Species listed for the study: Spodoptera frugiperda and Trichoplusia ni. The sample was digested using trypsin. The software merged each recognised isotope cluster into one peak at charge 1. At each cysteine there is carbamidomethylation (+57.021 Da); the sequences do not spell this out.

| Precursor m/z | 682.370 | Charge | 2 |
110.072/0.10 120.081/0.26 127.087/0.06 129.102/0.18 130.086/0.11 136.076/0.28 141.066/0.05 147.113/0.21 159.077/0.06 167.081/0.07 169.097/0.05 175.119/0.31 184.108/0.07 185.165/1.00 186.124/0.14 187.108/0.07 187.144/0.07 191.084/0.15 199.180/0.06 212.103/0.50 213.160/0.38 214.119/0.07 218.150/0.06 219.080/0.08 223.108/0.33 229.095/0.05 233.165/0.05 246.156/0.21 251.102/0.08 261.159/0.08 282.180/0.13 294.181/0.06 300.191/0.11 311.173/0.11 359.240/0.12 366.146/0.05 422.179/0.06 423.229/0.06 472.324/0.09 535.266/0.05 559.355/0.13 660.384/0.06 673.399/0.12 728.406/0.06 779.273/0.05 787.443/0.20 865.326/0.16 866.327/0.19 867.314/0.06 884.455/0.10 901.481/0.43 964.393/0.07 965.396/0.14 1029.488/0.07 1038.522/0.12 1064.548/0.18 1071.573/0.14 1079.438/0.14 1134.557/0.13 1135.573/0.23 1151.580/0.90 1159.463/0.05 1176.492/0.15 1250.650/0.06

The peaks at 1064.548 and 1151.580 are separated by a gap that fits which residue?
Subtraction gives 87.032, which matches the residue mass of serine (S) (87.032).

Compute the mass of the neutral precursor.
In daltons, 1362.725, from (m/z − 1.00728) × 2.

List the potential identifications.
1) IVSYNNNSLIAR: 99%

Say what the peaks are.
mz,ion
136.08,imm. Y
169.10,internal VS-H2O
175.12,y1
185.17,a2
187.11,internal VS
213.16,b2
223.11,internal SY-CO
229.10,internal NN
246.16,y2
251.10,internal SY
282.18,b3-H2O
300.19,b3
359.24,y3
472.32,y4
559.36,y5
673.40,y6
787.44,y7
884.46,y8-NH3
901.48,y8
1064.55,y9
1134.56,y10-NH3
1151.58,y10
1250.65,y11

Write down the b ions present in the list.
b2 and b3.

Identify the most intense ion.
The ion observed at m/z 185.165 is a2. It represents the first 2 residues (IV), charge 1+, minus CO.